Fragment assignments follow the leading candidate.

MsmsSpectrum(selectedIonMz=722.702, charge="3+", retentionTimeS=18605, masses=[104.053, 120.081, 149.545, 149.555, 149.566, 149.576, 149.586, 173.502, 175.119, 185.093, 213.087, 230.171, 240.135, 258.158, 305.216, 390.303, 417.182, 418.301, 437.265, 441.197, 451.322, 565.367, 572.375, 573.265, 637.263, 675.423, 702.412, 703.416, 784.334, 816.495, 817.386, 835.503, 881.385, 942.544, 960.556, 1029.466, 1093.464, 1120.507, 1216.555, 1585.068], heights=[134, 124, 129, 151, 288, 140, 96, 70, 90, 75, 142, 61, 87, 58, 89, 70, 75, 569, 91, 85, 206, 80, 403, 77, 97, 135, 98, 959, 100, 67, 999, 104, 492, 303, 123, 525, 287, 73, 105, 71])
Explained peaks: y1 +R (175.119), y5 (637.263), y6 +F (784.334), y7 +P (881.385), y7^2 (441.197), y9 +PD (1093.464), b1 +(tmtpro)-L (418.301), b3 +PG (572.375), b4 +M (703.416), b5 +I (816.495), b7 +GS (960.556), y2-64 (258.158), y5-64 (573.265), y7-64 (817.386), y9-64 (1029.466), b7-18 (942.544), a1 (390.303), a4 (675.423), PD-28 internal (185.093), PD internal (213.087), DPFG internal (417.182), immonium M (104.053), immonium F (120.081), cleaved tag (305.216)
Best candidate: (tmtpro)-LPGMIGSLPDPFGEEM(ox)R (0.99)
PTMs: a TMTpro tag on the N-terminus and oxidation on M16
Backbone bonds with an ion: 10 of 16
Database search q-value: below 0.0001
Protein match: Acid ceramidase (Asah1, Q9WV54)
Protein positions: 100-116
Species: Mus musculus
Order taken from the database: P2-G3, G6-S7, P9-D10, G13-M16

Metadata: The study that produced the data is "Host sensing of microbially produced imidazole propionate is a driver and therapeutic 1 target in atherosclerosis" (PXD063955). Species sampled: Mus musculus. Digest: trypsin. Acquired on Orbitrap Fusion with HCD.